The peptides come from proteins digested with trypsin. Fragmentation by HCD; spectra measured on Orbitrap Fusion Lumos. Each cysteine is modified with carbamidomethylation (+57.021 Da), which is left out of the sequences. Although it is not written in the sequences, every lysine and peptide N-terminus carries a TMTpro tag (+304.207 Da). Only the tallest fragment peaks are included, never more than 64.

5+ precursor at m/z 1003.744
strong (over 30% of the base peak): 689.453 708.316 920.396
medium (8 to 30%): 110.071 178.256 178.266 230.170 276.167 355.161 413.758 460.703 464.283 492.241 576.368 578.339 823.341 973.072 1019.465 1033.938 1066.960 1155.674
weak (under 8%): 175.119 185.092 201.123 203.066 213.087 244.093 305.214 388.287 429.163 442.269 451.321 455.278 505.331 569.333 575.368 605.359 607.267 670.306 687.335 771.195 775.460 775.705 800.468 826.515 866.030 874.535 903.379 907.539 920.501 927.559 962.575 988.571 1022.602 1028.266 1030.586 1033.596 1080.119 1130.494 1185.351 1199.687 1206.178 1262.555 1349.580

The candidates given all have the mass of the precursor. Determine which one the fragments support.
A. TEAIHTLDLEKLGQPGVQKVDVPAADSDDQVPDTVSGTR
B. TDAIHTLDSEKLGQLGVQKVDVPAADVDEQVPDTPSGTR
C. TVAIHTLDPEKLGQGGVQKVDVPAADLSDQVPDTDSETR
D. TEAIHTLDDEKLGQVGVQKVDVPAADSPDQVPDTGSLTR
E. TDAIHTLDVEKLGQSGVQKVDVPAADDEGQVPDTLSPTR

Option C, TVAIHTLDPEKLGQGGVQKVDVPAADLSDQVPDTDSETR.

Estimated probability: 99%
Peak annotations:
| m/z | ion |
|---|---|
| 110.071 | H immonium |
| 175.119 | y1 |
| 185.092 | int DP-28 |
| 201.123 | int LS |
| 203.066 | int SD |
| 213.087 | int DP |
| 244.093 | int DQ |
| 276.167 | y2 |
| 305.214 | whole tag |
| 355.161 | int PAAD |
| 413.758 | b5(2+) |
| 429.163 | int PDTD |
| 455.278 | b6-18(2+) |
| 460.703 | y8(2+) |
| 464.283 | b6(2+) |
| 492.241 | y4 |
| 505.331 | b2 |
| 569.333 | b8-18(2+) |
| 576.368 | b3 |
| 578.339 | b8(2+) |
| 605.359 | b11(3+) |
| 607.267 | y5 |
| 689.453 | b4 |
| 708.316 | y6 |
| 775.460 | int QKVD |
| 823.341 | y7 |
| 826.515 | b5 |
| 907.539 | b11(2+) |
| 920.396 | y8 |
| 927.559 | b6 |
| 962.575 | b19(3+) |
| 1019.465 | y9 |
| 1033.938 | b21(3+) |
| 1066.960 | b22(3+) |
| 1130.494 | y10-17 |
| 1155.674 | b8 |
| 1262.555 | y11 |
| 1349.580 | y12 |